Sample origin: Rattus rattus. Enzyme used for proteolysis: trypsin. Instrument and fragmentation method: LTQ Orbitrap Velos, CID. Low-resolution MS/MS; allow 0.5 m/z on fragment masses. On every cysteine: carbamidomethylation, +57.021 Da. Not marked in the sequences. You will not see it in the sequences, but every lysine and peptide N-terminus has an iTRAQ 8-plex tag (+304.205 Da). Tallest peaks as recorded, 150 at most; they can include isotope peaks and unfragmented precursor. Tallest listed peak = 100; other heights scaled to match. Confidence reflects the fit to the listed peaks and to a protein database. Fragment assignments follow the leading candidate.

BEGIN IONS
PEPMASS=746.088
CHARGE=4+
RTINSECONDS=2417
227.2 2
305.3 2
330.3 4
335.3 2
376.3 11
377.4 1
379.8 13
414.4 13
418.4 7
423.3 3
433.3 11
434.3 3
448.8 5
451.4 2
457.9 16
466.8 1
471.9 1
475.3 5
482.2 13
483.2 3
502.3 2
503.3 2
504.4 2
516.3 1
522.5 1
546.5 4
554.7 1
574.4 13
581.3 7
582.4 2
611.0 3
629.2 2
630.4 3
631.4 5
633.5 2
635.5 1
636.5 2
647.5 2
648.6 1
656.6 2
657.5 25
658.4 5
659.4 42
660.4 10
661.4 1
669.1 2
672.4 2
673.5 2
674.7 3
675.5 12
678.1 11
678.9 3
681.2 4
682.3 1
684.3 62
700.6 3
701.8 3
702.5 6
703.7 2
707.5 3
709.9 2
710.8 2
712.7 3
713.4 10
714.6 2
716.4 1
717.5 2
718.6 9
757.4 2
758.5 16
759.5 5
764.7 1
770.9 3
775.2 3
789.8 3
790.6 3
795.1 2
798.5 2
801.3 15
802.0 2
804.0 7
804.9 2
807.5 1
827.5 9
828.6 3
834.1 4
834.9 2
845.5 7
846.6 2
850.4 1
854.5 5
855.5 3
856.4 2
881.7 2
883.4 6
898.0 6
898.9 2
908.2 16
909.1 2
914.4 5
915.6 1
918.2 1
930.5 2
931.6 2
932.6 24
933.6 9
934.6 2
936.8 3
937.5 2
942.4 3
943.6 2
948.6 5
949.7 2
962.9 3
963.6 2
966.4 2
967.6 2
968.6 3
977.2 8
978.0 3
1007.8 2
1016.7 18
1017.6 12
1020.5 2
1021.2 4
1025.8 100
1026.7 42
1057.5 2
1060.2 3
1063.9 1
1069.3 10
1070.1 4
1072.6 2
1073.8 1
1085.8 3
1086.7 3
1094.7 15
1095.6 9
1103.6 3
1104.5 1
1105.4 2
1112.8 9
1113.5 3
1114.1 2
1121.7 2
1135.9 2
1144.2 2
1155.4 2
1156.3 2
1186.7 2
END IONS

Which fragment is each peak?
b1 376.3, b1 isotope 377.4, b5^2+ 379.8, b2 433.3, b2 isotope 434.3, y3 482.2, y3 isotope 483.2, y4 581.3, y4 isotope 582.4, b4 659.4, b4 isotope 660.4, y17^3+ 684.3, b5 758.5, b5 isotope 759.5, b6-18 827.5, b6-18 isotope 828.6, b6 845.5, b6 isotope 846.6, y13^2+ 854.5, y14^2+ 898.0, b7 932.6, b7 isotope 933.6, y7 942.4, y16^2+ 977.2, y17-18^2+ 1016.7, y17^2+ 1025.8, y8 1057.5, y18^2+ 1069.3, b9 1086.7, y19^2+ or b19-17^2+ 1112.8

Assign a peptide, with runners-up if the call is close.
AGPEVSSPGTSESRDYDSNCVFCR (confidence 99%)

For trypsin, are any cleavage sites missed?
Missed cleavages: 1; C-terminal to R14.